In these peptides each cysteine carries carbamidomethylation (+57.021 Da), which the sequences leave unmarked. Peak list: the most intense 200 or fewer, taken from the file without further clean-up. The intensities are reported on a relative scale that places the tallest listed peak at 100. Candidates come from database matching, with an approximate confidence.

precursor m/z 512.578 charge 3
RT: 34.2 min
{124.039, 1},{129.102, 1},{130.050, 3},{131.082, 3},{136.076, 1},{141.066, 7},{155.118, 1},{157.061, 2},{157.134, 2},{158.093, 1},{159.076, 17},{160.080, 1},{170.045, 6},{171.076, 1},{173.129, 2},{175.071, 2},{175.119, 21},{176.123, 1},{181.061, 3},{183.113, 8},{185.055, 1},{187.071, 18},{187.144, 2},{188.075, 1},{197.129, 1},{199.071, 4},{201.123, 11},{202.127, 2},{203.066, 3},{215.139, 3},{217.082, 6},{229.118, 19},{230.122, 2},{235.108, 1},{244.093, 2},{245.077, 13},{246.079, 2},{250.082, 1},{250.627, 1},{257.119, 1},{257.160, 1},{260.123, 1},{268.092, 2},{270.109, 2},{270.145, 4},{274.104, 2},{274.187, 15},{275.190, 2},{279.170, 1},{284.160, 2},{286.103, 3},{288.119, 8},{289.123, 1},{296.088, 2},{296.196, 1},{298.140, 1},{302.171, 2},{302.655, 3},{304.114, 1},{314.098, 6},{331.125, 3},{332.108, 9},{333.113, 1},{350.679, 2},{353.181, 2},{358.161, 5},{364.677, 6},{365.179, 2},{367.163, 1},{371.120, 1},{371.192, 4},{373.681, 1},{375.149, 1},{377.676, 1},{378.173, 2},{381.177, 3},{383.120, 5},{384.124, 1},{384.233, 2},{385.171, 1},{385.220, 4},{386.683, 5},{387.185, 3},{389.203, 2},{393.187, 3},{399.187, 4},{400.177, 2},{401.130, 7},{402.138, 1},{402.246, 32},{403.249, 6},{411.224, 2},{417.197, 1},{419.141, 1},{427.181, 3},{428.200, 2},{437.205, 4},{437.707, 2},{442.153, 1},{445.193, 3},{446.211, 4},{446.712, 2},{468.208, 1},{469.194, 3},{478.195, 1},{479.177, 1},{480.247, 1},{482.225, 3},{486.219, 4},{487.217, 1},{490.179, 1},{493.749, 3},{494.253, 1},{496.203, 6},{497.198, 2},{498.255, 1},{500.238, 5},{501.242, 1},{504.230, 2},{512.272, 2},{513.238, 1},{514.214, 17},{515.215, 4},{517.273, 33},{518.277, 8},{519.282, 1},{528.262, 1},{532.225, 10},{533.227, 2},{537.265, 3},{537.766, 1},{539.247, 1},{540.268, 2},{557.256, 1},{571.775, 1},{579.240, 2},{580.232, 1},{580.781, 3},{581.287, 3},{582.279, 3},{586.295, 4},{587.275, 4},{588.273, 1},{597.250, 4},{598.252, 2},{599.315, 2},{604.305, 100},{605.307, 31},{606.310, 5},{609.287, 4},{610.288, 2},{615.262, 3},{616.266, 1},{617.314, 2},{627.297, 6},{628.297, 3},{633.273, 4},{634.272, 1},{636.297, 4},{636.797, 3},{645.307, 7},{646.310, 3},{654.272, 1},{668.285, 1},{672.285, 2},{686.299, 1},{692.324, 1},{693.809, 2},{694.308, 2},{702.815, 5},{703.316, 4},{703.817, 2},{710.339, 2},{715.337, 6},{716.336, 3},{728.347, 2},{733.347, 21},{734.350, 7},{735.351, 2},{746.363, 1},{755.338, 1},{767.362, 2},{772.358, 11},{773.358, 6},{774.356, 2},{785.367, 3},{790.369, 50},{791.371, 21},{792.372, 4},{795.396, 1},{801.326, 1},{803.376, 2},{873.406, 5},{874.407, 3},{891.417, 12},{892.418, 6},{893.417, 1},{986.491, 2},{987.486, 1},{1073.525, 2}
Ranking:
1. IDESSLTGESDQVR (99%)
Modified residues: none; Calculated mass: 1534.7111 Da; Bond coverage: 12 of 13; Taxon: Homo sapiens; Neutral mass: 1534.712 Da
Fragment ions:
y1	175.119
y2	274.187
y3	402.246
y4	517.273
y5	604.305
y5^2+	302.655
y6	733.347
y7	790.369
y8	891.417
y8^2+	446.211
b2	229.118
b3	358.161
b4	445.193
b5	532.225
b6	645.307
b7	746.363
b8	803.376
y1-NH3	158.093
y2-NH3	257.160
y3-H2O	384.233
y3-NH3	385.220
y4-NH3^2+	250.627
y5-H2O	586.295
y5-NH3	587.275
y6-H2O	715.337
y7-H2O	772.358
y7-H2O^2+	386.683
y8-H2O	873.406
y8-H2O^2+	437.205
y9-H2O	986.491
y9-H2O^2+	493.749
y10-H2O	1073.525
y10-H2O^2+	537.265
y11-H2O^2+	580.781
y13-H2O^2+	702.815
b4-H2O	427.181
b5-H2O	514.214
b6-H2O	627.297
b7-H2O	728.347
b8-H2O	785.367
a2	201.123
a4	417.197
a5	504.230
a6	617.314
int. TG-CO	131.082
int. TG-H2O	141.066
int. SS-H2O	157.061
int. TG	159.076
int. SS	175.071
int. SD-H2O	185.055
int. GE	187.071
int. LT-CO	187.144
int. LT-H2O	197.129
int. ES-H2O	199.071
int. SD	203.066
int. LT	215.139
int. ES	217.082
int. DQ	244.093
int. DE	245.077
int. TGE-H2O	270.109
int. GES	274.104
int. SLT-H2O	284.160
int. ESS-H2O	286.103
int. TGE	288.119
int. SLT	302.171
int. ESS	304.114
int. DES-H2O	314.098
int. SDQ	331.125
int. DES	332.108
int. TGES	375.149
int. SSLT	389.203
int. DESS	419.141
int. TG isotope	160.080
y1 isotope	176.123
int. GE isotope	188.075
a2 isotope	202.127
b2 isotope	230.122
int. DE isotope	246.079
y2 isotope	275.190
int. TGE isotope	289.123
int. DES isotope	333.113
y7-H2O^2+ isotope	387.185
y3 isotope	403.249
y8-H2O^2+ isotope	437.707
y8^2+ isotope	446.712
y9-H2O^2+ isotope	494.253
b5-H2O isotope	515.215
y4 isotope	518.277
y4 2nd isotope	519.282
b5 isotope	533.227
y10-H2O^2+ isotope	537.766
y11-H2O^2+ isotope	581.287
y5-NH3 isotope	588.273
y5 isotope	605.307
y5 2nd isotope	606.310
b6-H2O isotope	628.297
b6 isotope	646.310
y13-H2O^2+ isotope	703.316
y13-H2O^2+ 2nd isotope	703.817
y6-H2O isotope	716.336
y6 isotope	734.350
y6 2nd isotope	735.351
y7-H2O isotope	773.358
y7-H2O 2nd isotope	774.356
y7 isotope	791.371
y7 2nd isotope	792.372
y8-H2O isotope	874.407
y8 isotope	892.418
y8 2nd isotope	893.417
y9-H2O isotope	987.486

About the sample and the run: Organism of origin: Homo sapiens. Digest: trypsin. Fragmentation used: HCD.